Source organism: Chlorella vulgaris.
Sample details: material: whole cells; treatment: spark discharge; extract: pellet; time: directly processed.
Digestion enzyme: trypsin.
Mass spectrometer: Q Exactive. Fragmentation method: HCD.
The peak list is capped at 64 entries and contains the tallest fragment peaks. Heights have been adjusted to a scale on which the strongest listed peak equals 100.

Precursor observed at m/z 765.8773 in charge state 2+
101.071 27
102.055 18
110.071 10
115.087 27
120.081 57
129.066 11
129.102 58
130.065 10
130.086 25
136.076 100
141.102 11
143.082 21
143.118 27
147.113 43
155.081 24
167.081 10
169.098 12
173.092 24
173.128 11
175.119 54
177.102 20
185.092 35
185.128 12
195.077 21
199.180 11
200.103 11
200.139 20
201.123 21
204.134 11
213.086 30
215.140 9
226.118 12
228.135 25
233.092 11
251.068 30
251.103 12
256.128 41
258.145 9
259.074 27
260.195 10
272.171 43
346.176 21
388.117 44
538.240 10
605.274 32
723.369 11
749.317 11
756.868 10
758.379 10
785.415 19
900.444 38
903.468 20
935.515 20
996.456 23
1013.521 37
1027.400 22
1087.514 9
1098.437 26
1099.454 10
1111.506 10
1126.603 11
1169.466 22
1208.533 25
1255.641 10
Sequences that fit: {"QM[+15.9949]ELLDEALAEPR": "99%"}
PTMs: oxidation on M2
Molecular formula: C64H107N17O24S
Monoisotopic mass: 1529.7396 Da
Precursor mass error: +0.3 ppm
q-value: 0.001
What each peak is:
101.071 27 a1+
102.055 18 imm. E
110.071 10 n/a
115.087 27 n/a
120.081 57 n/a
129.066 11 n/a
129.102 58 n/a
130.065 10 n/a
130.086 25 n/a
136.076 100 n/a
141.102 11 n/a
143.082 21 n/a
143.118 27 n/a
147.113 43 n/a
155.081 24 n/a
167.081 10 n/a
169.098 12 n/a
173.092 24 n/a
173.128 11 n/a
175.119 54 y1+
177.102 20 n/a
185.092 35 n/a
185.128 12 n/a
195.077 21 n/a
199.180 11 n/a
200.103 11 n/a
200.139 20 n/a
201.123 21 n/a
204.134 11 n/a
213.086 30 n/a
215.140 9 n/a
226.118 12 n/a
228.135 25 n/a
233.092 11 n/a
251.068 30 n/a
251.103 12 n/a
256.128 41 n/a
258.145 9 n/a
259.074 27 b2-NH3+
260.195 10 n/a
272.171 43 y2+
346.176 21 n/a
388.117 44 b3-NH3+
538.240 10 n/a
605.274 32 n/a
723.369 11 n/a
749.317 11 n/a
756.868 10 precursor-H2O++
758.379 10 n/a
785.415 19 y7+
900.444 38 y8+
903.468 20 n/a
935.515 20 n/a
996.456 23 n/a
1013.521 37 y9+
1027.400 22 n/a
1087.514 9 n/a
1098.437 26 n/a
1099.454 10 n/a
1111.506 10 n/a
1126.603 11 y10+
1169.466 22 n/a
1208.533 25 n/a
1255.641 10 y11+